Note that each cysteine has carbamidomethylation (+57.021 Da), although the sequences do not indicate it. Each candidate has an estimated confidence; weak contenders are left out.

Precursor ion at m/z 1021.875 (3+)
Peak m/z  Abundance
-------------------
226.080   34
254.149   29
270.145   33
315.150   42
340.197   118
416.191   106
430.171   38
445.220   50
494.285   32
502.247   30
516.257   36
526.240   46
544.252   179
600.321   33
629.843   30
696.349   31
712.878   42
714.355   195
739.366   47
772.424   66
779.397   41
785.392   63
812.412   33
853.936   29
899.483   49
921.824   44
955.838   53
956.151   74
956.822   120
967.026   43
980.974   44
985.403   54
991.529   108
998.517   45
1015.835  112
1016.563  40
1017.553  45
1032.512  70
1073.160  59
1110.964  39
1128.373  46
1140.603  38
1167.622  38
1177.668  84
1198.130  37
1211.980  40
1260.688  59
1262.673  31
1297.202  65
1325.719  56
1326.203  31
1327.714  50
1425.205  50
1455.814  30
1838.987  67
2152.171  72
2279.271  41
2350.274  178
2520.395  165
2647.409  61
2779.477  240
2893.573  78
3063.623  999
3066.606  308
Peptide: GGGLMGAGIAQVAAATGHTVVLVDQTEDILAK
Probability correct: 90%
Mods: none
Calculated monoisotopic mass: 3062.6070 Da
Backbone bonds with an ion: 9 of 31
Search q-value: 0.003
Protein's organism: Mus musculus
Peptide ends: one end was not made by the enzyme
Order not shown by the fragments: G1-L4, G6-A7, G8-I9, Q11-A15, T16-H18, T19-L22, D24-K32
Ion assignments: 416.191: b5; 516.257: a7; 526.240: b7-H2O; 544.252: b7; 696.349: b9-H2O; 714.355: b9; 772.424: y14^2; 785.392: b10; 899.483: y8-H2O; 967.026: b22^2; 1016.563: b23^2; 1017.553: y20-H2O^2; 1032.512: y9; 1260.688: y25^2; 1325.719: y12-H2O; 1838.987: y17; 2350.274: y23; 2520.395: y25; 2779.477: y28; 3063.623: p

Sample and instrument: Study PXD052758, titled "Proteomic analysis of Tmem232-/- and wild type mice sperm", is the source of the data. Origin (species): Mus musculus. Conditions of this sample: material: sperm from caudal epididymis; time: 8 weeks old; multiplexed genotypes: Tmem232 knockout and wild type. enzyme=trypsin. Recorded on timsTOF Pro. Charge deconvolution was applied to those fragments whose charge was readable.